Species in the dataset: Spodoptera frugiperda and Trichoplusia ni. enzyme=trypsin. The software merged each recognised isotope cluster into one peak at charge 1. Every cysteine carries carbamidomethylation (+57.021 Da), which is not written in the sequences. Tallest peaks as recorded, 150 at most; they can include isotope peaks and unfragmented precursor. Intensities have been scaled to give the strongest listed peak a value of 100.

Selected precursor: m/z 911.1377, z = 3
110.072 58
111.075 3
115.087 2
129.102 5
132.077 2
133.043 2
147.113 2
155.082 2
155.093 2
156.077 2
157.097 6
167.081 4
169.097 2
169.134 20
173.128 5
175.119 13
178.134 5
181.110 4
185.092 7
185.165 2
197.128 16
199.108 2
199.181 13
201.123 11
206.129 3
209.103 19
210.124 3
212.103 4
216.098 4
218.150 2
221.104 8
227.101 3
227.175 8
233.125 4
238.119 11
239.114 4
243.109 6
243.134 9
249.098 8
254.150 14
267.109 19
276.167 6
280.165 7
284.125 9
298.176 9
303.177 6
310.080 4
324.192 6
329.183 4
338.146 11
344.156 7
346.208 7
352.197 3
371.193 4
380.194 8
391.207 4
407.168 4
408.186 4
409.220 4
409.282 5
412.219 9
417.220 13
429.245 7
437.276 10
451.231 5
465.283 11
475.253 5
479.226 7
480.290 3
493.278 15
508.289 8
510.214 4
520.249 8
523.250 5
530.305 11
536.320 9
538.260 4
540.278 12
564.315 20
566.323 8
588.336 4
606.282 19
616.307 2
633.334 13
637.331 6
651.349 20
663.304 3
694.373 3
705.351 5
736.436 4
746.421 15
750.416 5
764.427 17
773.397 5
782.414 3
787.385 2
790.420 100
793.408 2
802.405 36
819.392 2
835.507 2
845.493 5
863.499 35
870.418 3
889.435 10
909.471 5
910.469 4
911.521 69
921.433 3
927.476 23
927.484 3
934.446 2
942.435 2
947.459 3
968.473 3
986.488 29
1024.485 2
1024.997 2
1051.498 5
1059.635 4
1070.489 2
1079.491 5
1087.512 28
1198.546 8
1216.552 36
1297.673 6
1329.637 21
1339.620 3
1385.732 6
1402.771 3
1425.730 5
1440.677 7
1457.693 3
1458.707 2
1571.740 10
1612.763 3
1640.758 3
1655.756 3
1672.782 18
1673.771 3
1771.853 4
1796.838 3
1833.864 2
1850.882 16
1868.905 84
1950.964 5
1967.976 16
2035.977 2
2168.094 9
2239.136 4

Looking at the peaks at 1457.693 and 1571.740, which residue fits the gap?
Subtraction gives 114.047, which matches the residue mass of asparagine (N) (114.043).

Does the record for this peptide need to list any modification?
No reportable modification.

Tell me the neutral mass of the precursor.
Mass (neutral) 2730.391 Da, computed as (m/z − 1.00728) × 3.

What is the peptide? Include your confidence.
LLEHASIVPVTNQIECHPYLNQR
Conf.: near certain

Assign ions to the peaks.
175.12 y1, 303.18 y2, 417.22 y3, 530.31 y4, 790.42 y6, 927.48 y7, 1087.51 y8, 1216.55 y9, 1329.64 y10, 1457.69 y11, 1571.74 y12, 1672.78 y13, 1771.85 y14, 1868.91 y15, 1967.98 y16, 2168.09 y18, 2239.14 y19, 227.18 b2, 493.28 b4, 564.32 b5, 651.35 b6, 764.43 b7, 863.50 b8, 1402.77 b13, 773.40 y6-NH3, 1070.49 y8-NH3, 1198.55 y9-H2O, 1440.68 y11-NH3, 1655.76 y13-NH3, 1850.88 y15-H2O, 1950.96 y16-NH3, 633.33 b6-H2O, 746.42 b7-H2O, 845.49 b8-H2O, 1385.73 b13-NH3, 199.18 a2, 465.28 a4, 536.32 a5, 736.44 a7, 835.51 a8, 169.13 internal-VP-CO, 173.13 internal-SI-CO, 181.11 internal-HA-CO, 197.13 internal-VP, 201.12 internal-SI, 209.10 internal-HA, 216.10 internal-TN, 239.11 internal-EH-CO, 243.11 internal-NQ, 243.13 internal-LE, 249.10 internal-EH-H2O, 267.11 internal-EH, 280.17 internal-PVT-H2O, 298.18 internal-PVT, 338.15 internal-EHA, 344.16 internal-TNQ, 371.19 internal-QIE, 380.19 internal-LEH, 409.22 internal-HASI, 409.28 internal-IVPV, 412.22 internal-PVTN, 451.23 internal-LEHA, 540.28 internal-PVTNQ, 616.31 internal-PYLNQ, 110.07 H immonium, 133.04 C(cam) immonium, 111.08 H immonium isotope, 1458.71 y11 isotope

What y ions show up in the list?
y1, y2, y3, y4, y6, y7, y8, y9, y10, y11, y12, y13, y14, y15, y16, y18 and y19.

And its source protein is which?
Aldo-keto reductase family 1 member B1-like isoform X1 (LOC118278850, A0A9R0DHP9, Spodoptera frugiperda), residues 210 to 232; it is shared, with other genes numbering 1.